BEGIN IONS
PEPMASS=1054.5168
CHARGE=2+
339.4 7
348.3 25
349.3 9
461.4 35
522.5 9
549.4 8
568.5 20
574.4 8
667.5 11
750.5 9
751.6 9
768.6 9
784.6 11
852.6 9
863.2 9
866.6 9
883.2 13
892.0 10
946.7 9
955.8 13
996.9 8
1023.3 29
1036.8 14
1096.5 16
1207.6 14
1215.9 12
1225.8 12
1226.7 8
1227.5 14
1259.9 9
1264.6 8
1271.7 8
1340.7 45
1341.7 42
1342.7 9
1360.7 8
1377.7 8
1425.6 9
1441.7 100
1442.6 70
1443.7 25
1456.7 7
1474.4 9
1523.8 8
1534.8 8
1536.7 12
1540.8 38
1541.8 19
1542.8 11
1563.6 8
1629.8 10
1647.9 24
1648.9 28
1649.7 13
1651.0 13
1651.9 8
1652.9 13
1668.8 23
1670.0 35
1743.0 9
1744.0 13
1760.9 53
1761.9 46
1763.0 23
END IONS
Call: VVGAIQVTDEDEM(+15.99)MLISNK
Confidence: fair, 80%
Alternative assignments: VVGAIQVTDEDEMM(+15.99)LISNK (speculative, 20%)
Positional isomers that this scan does not fully resolve.
Interpreted peaks (best match): y3 at 348.3, y4 at 461.4, b6 at 568.5, y5 at 574.4, b7 at 667.5, b8-H2O at 750.5, b8-NH3 at 751.6, b8 at 768.6, y7 at 852.6, b9-NH3 at 866.6, y17-H2O 2+ at 946.7, y17 2+ at 955.8, y9 at 1096.5, y10-H2O at 1207.6, y11 at 1340.7, y11 isotope at 1341.7, y12 at 1441.7, y12 isotope at 1442.6, y13-NH3 at 1523.8, b14 at 1534.8, y13 at 1540.8, y13 isotope at 1541.8, b15-H2O at 1629.8, b15 at 1647.9, b15 isotope at 1648.9, y14 at 1668.8, b16-NH3 at 1744.0, b16 at 1760.9, b16 isotope at 1761.9

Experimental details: Species in the dataset: Bathymodiolus thermophilus and Bathymodiolus azoricus. Sample details: material: gill tissue. Enzymatic digestion was performed using trypsin. Fragment tolerance: 0.5 m/z.